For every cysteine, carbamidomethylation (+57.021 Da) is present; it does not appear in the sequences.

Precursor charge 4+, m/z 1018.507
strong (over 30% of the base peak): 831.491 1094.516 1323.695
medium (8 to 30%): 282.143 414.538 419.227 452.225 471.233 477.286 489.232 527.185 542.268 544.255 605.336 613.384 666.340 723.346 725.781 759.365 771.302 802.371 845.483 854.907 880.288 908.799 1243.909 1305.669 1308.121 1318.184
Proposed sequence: VTEDVHKPEVQNPYGPNPADFLSNVSEFELIESTLR
Confidence: uncertain
Runners-up: nothing close
Peak labels: b5+ (544.255), y5+ (605.336), y7+ (831.491), b20++ (1094.516), y11-H2O+ (1305.669), y11+ (1323.695)

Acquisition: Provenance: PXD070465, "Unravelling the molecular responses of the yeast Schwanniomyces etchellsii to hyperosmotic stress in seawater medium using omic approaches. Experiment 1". The sample was digested using trypsin. These spectra were measured on TripleTOF 6600+.